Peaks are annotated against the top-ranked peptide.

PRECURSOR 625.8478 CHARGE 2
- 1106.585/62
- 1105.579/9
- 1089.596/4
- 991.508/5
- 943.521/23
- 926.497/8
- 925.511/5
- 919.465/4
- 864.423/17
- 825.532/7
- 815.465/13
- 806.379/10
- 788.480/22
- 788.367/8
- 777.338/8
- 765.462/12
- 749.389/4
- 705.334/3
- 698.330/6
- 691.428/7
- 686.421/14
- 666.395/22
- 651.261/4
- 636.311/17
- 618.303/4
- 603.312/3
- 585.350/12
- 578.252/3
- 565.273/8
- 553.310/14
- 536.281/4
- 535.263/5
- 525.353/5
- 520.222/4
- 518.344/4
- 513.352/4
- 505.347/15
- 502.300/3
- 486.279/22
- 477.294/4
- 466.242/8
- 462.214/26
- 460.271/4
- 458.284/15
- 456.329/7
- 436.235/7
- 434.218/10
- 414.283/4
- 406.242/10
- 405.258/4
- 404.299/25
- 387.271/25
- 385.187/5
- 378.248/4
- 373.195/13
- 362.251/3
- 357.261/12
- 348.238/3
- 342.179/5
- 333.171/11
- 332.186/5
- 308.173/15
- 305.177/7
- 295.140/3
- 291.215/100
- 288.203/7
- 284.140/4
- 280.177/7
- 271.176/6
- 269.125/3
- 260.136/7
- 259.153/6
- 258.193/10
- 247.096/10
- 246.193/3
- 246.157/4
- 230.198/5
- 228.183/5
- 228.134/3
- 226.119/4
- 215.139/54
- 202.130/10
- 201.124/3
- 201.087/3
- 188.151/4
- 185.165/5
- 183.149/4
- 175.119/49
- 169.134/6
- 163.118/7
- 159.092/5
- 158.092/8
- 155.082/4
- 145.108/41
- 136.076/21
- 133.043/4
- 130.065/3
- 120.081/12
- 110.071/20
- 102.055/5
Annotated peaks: E immonium (102.055) | Y immonium (136.076) | cleaved tag (145.108) | y1-NH3 (158.092) | y1 (175.119) | y2-NH3 (271.176) | a1 (280.177) | y2 (288.203) | b1 (308.173) | y3 (387.271) | b2 (436.235) | y4 (502.300) | b3 (565.273) | b4-H2O (618.303) | b4 (636.311) | y6 (686.421) | b5 (749.389) | y7 (815.465) | b6 (864.423) | y8-H2O (925.511) | y8-NH3 (926.497) | y8 (943.521)
Putative peptide: [iTRAQ4plex]-YQEALDVIR (confidence 0.99)
Mods: an iTRAQ 4-plex tag on the N-terminus
Calculated monoisotopic mass: 1249.6788 Da
Precursor mass error: +1.8 ppm
Share of listed intensity explained: 28%
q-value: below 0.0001
Species: Mus musculus

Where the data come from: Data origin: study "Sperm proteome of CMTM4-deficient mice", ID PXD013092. This sample is of Mus musculus origin. Experimental condition: material: sperm; itraq mix: Cmtm4 knockout and wild type. Enzyme used for proteolysis: trypsin. Recorded on Q Exactive.